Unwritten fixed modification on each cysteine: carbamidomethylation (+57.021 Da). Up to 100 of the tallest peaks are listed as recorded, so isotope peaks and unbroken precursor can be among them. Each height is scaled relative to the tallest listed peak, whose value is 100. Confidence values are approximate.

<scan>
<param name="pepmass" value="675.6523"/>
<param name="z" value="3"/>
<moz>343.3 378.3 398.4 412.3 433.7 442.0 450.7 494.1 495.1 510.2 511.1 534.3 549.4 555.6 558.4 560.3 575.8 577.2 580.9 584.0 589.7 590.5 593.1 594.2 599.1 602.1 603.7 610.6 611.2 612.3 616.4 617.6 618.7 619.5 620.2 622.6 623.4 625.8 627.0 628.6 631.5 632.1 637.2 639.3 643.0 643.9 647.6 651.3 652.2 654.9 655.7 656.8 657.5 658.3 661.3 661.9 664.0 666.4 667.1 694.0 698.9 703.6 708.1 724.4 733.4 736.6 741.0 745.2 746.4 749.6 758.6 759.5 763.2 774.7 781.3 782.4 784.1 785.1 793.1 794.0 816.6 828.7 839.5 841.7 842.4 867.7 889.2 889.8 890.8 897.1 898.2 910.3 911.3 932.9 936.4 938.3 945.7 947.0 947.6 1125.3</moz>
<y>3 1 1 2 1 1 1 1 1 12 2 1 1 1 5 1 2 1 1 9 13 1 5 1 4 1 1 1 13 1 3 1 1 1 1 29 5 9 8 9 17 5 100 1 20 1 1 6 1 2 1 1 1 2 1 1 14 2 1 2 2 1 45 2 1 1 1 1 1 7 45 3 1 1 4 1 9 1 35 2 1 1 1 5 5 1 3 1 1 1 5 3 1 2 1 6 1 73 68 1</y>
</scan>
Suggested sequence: HQPLHSLSSQEGLTS(ph)PIN, 0.90
Molecular formula: C83H134N25O32P
Calculated monoisotopic mass: 2023.9364 Da
Bonds covered: 7 of 17
Neutral mass: 2023.935 Da
Order not fixed by the main ion series: H1-Q10, P16-I17
Fragment annotation: 343.3 y3, 510.2 y4, 511.1 y4 iso1, 558.4 b10^2, 599.1 b17-H3PO4^3, 611.2 y5, 612.3 y5 iso1, 622.6 b11^2, 651.3 b12^2, 708.1 b13^2, 758.6 b14^2, 781.3 y7, 782.4 y7 iso1, 793.1 b15-H3PO4^2, 898.2 b17-H3PO4^2, 910.3 y8, 911.3 y8 iso1, 947.0 b17^2

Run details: Organism: Arabidopsis thaliana. The sample: material: guard cell protoplasts; extract: phosphopeptides (HAMMOC enrichment). The protein sample was treated with trypsin for digestion. Recorded on LTQ Orbitrap. MS2 resolution: low (0.5 m/z tolerance).